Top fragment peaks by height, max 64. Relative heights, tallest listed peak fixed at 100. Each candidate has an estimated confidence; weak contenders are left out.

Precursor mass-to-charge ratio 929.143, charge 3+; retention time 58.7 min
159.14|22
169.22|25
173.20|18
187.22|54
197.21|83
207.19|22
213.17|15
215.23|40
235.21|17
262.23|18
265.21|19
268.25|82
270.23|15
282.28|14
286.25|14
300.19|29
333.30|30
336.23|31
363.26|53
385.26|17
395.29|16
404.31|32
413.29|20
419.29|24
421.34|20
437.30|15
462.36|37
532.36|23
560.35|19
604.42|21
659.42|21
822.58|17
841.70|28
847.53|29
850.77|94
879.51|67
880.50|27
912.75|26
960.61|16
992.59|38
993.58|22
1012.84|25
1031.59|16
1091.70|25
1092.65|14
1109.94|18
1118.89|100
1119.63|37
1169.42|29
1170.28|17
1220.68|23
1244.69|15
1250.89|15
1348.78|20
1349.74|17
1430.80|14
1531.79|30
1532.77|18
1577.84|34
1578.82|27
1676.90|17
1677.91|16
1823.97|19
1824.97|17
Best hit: ITAYTPDSIFVNDKEVIGSC(+57.02)IVTDK
Match confidence: secure, 99%
Alternatives: none found
Modified residues: carbamidomethylation on C20 | Share of listed intensity explained: 57% | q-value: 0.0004 | Observed mass: 2784.407 Da
Labelled peaks:
y20++	1118.89
b2-H2O	197.21
b3-H2O	268.25
y8	879.51
a2	187.22
y3	363.26
b2	215.23
y9	992.59
y4	462.36
y14	1577.84
y21++	1169.42
y8 iso1	880.50
y14 iso1	1578.82
y16++	912.75
y18++	1012.84
y10	1091.70
y11	1220.68
b5-H2O	532.36
y9 iso1	993.58
y12	1348.78
a4	421.34
y16	1823.97
y2	262.23
y15	1676.90
y12 iso1	1349.74
y16 iso1	1824.97
y7	822.58
y15 iso1	1677.91
y22++	1250.89
b3	286.25
y10 iso1	1092.65

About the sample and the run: The sample derives from Trypanosoma brucei. The sample: strain: procyclic form 29-13; material: mitochondrial extract; extract: streptavidin pulldown of biotinylated proteins; genotype: RESC8-TurboID, RESC14 RNAi. Digestion protease: trypsin. Fragment spectra were generated by HCD and measured on Orbitrap Fusion Lumos. The fragment scans are low resolution (about ±0.5 m/z).